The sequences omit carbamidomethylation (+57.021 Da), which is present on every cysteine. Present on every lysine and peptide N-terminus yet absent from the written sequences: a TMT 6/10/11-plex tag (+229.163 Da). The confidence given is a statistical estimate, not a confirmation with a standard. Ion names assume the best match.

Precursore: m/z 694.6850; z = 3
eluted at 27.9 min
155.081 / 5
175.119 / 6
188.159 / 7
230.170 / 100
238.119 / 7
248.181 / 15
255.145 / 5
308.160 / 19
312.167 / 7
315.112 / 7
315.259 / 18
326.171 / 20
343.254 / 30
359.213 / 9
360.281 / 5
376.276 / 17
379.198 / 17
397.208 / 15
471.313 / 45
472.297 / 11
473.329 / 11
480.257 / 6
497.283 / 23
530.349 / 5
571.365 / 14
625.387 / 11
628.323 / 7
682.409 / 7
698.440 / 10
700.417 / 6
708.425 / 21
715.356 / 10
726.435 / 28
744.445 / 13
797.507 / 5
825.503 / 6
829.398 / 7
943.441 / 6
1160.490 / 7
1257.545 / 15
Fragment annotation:
m/z 175.119: y1 +R
m/z 497.283: y5
m/z 628.323: y6 +M
m/z 715.356: y7 +S
m/z 829.398: y8 +N
m/z 943.441: y9 +N
m/z 1160.490: y11 +GC
m/z 1257.545: y12 +P
m/z 343.254: b1 +I
m/z 471.313: b2 +Q
m/z 625.387: b4 +PG
m/z 726.435: b5 +T
m/z 825.503: b6 +V
m/z 255.145: y2-NH3
m/z 312.167: y3-NH3
m/z 480.257: y5-NH3
m/z 708.425: b5-H2O
m/z 315.259: a1
m/z 698.440: a5
m/z 797.507: a6
m/z 155.081: PG internal
m/z 315.112: PGC internal
m/z 230.170: tag ion
Plausible peptides:
1. IQPGTVPGCNNSMPAGPR (0.99)
Mods: only the fixed ones; Mass error: -0.8 ppm; Share of listed intensity explained: 66%; Bonds covered: 12 of 17; From protein: Phospholipid phosphatase-related protein type 4 (Plppr4, Q7TMB7); Taxon: Rattus norvegicus; Residues whose order the peaks leave open: P3-G4, G8-C9, P14-P17

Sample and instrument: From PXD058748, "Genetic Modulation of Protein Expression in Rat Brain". Species sampled: Rattus norvegicus. The sample: material: whole brain. The proteins had been digested by trypsin. Which instrument and fragmentation? Orbitrap Fusion and HCD.